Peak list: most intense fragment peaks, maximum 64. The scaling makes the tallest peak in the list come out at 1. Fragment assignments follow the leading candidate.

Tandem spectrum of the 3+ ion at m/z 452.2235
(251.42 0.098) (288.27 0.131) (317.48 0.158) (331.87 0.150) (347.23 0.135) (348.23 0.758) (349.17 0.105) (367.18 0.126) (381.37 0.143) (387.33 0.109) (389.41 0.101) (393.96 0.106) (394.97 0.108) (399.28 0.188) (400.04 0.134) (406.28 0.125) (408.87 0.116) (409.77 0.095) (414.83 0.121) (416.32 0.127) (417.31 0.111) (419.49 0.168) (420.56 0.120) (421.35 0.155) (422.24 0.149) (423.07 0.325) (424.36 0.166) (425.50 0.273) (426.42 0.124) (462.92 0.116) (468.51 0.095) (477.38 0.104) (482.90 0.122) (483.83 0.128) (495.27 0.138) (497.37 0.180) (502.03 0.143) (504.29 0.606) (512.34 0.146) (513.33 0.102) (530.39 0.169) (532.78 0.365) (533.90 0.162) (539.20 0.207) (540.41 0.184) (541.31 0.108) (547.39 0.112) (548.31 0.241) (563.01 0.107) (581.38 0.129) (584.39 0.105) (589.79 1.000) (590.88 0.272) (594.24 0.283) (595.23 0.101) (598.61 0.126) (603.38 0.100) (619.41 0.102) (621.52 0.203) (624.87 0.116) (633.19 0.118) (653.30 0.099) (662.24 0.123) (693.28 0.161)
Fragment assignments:
348.23 → y2
594.24 → y4
693.28 → y5
347.23 → y5 2+
424.36 → b4
662.24 → b6
331.87 → b6 2+
381.37 → b7 2+
504.29 → b9 2+
595.23 → y4 isotope
Proposed peptide: ASK[Label:13C(6)15N(2)]ETHVMDYR[Label:13C(6)15N(4)]
How sure: 0.98
Modified residues: a heavy SILAC label on K3 and a heavy SILAC label on R11
Mass error: +1.5 ppm
Explained intensity: 23%
Bond coverage: 4 of 10
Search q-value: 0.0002
Measured neutral mass: 1353.649 Da

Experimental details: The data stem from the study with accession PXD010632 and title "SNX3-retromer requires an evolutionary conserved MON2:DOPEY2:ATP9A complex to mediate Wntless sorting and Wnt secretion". In terms of species, the sample is from Homo sapiens. Sample conditions: strain: RPE-1; material: cell lysate; extract: GFP nanotrap immunoprecipitation; silac channels: GFP (light), GFP-SNX3 (medium), GFP-SNX12 (heavy). Enzyme: trypsin. Run on LTQ Orbitrap Velos, fragmented with CID. Fragment m/z values are accurate only to about 0.5.